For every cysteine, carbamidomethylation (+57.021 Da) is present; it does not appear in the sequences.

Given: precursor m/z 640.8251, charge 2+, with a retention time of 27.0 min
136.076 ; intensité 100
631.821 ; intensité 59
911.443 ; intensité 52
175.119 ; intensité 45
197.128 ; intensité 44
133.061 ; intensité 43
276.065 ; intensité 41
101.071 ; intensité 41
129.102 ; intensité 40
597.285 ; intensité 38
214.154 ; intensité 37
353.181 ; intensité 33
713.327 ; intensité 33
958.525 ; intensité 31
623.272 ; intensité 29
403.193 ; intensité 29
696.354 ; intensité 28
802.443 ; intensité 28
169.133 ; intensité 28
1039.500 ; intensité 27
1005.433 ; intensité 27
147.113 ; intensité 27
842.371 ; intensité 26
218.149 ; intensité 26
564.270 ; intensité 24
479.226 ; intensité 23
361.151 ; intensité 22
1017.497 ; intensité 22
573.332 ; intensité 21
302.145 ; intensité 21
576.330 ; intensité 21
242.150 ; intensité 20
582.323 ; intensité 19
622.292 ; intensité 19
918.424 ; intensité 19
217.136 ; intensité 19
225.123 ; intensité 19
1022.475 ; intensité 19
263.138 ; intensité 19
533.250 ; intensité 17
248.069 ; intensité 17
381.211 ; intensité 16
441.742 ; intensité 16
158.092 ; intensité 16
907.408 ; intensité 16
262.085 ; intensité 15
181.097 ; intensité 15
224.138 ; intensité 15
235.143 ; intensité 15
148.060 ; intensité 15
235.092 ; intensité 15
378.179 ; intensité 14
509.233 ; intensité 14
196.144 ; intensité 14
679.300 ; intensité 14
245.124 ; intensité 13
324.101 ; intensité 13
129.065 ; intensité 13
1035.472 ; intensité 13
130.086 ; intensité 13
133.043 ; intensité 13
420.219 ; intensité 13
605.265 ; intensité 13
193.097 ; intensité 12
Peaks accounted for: 101.071 [a1], 129.102 [y1-H2O], 130.086 [y1-NH3], 136.076 [imm. Y], 147.113 [y1], 214.154 [a2], 218.149 [y2], 224.138 [b2-H2O], 225.123 [b2-NH3], 242.150 [b2], 353.181 [b3-NH3], 381.211 [y3], 597.285 [y5], 631.821 [precursor-H2O^2+], 696.354 [y6], 911.443 [y8], 1022.475 [y9-NH3], 1039.500 [y9]
Sequences that fit:
* QLQSQVSEYAK (very strong, 99%)
Chemical formula: C55H89N15O20
Calculated mass: 1279.6408 Da
Mass error: -4.0 ppm
Intensity explained: 39%
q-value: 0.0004
Source protein: DNA repair protein XRCC4-like (LOC116293812, A0A6P8HX45)
Residues: 192-202

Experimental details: This one is from Actinia fragacea. Recorded for this sample: material: nematocysts; extract: SDT buffer protein extract, trypsin digest. Digestion enzyme: trypsin. The mass spectrometer was Q Exactive HF.